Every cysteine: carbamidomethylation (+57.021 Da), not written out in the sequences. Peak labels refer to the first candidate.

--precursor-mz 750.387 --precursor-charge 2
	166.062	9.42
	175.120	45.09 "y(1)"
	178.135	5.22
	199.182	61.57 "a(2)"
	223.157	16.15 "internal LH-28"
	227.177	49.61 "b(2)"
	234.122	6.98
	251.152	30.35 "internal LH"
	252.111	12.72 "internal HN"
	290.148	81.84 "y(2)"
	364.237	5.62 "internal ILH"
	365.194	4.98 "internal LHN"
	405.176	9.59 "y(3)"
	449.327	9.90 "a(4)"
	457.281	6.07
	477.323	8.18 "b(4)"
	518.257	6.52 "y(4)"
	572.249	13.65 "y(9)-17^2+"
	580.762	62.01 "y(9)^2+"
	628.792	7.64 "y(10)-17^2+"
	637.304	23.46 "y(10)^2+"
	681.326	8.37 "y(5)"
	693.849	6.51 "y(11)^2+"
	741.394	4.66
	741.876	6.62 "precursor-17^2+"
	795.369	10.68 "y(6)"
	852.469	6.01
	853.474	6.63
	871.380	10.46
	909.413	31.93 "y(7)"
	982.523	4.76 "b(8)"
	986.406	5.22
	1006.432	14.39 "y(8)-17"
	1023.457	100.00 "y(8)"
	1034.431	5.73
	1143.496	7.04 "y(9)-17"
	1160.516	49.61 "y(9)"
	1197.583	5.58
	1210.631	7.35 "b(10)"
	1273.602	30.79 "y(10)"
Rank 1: IILHNNNYIDDR
Probability correct: 99%
Calculated mass: 1498.7528 Da; Matched intensity: 91%; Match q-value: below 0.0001; Neutral mass: 1498.759 Da

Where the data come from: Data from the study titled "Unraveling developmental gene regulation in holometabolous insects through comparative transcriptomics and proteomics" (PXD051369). Sample from Bombyx mori. Recorded for this sample: material: whole animal; time: egg, freshly laid (white); stage: egg. The protein sample was treated with trypsin for digestion. The mass spectrometer used was Orbitrap Exploris 480, with HCD as the fragmentation method.